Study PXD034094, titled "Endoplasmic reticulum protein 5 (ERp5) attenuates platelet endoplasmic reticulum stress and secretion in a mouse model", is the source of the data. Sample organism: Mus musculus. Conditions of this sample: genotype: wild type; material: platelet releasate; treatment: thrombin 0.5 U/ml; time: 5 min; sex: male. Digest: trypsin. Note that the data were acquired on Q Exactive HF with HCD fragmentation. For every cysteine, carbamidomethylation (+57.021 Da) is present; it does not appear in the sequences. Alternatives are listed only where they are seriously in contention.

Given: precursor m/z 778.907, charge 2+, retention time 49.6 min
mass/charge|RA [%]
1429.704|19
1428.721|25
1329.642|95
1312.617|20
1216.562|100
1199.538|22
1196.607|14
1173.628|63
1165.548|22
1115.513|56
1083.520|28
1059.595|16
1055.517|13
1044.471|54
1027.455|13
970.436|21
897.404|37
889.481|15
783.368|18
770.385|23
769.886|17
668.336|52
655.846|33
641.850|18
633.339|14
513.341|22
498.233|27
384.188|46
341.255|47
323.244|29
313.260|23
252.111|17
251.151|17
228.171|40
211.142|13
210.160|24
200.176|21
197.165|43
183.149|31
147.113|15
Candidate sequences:
  KVITAFNDGLNHLD | 0.99
Elemental formula: C69H109N19O22; Calculated mass: 1555.7995 Da; Matched intensity: 77%; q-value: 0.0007; Termini: one end was not made by the enzyme; Order taken from the database: G9-L10, L13-D14
What each peak is:
m/z 1216.56: y11
m/z 1329.64: y12
m/z 1173.63: b11
m/z 1115.51: y10
m/z 1044.47: y9
m/z 668.34: y6
m/z 341.26: b3
m/z 384.19: y3
m/z 228.17: b2
m/z 897.40: y8
m/z 655.85: b12^2
m/z 323.24: b3-H2O
m/z 498.23: y4
m/z 1428.72: y13
m/z 210.16: b2-H2O
m/z 313.26: a3
m/z 1199.54: y11-NH3
m/z 513.34: b5
m/z 200.18: a2
m/z 1312.62: y12-NH3
m/z 783.37: y7
m/z 252.11: int. NH
m/z 251.15: int. HL
m/z 1059.60: b10
m/z 889.48: b8
m/z 1027.46: y9-NH3
m/z 211.14: b2-NH3